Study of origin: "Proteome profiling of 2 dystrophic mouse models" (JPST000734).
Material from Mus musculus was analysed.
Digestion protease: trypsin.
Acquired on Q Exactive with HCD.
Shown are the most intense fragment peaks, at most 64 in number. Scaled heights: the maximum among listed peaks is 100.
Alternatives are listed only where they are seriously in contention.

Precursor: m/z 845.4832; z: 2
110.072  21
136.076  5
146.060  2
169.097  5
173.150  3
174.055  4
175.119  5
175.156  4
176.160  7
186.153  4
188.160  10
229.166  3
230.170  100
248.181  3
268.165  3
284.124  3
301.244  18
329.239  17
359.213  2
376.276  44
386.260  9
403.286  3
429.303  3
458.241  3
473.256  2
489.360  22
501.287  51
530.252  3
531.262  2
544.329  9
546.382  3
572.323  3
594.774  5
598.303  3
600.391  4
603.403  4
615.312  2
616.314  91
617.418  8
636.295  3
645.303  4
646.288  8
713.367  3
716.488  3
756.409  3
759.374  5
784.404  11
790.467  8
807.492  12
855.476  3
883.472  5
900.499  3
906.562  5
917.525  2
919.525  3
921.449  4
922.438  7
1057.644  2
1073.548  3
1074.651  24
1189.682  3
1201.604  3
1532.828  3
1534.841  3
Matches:
  [+229.1629]-VGDDPAVW[+3.9949]QLK[+229.1629], high, 90%
Modified residues: a TMT 6/10/11-plex tag on the N-terminus, oxidation to kynurenine on W8 and a TMT 6/10/11-plex tag on K11
Monoisotopic mass: 1688.9503 Da
Explained intensity: 74%
Protein match: Talin-1 (Tln1, P26039)
Position in protein: 2105-2115
Residues the ladder does not order: none
Fragment annotation: 169.097 internal-PA; 230.170 tag ion; 268.165 internal-PAV; 284.124 internal-DPA; 301.244 a1; 329.239 b1; 376.276 y1; 386.260 b2; 458.241 internal-PAVW[+3.9949]; 489.360 y2; 501.287 b3; 598.303 b4-H2O; 600.391 y3-NH3; 616.314 b4; 617.418 y3; 713.367 b5; 756.409 a6; 784.404 b6; 790.467 y4-NH3; 807.492 y4; 855.476 a7; 883.472 b7; 906.562 y5; 1073.548 b8; 1074.651 y7; 1189.682 y8; 1201.604 b9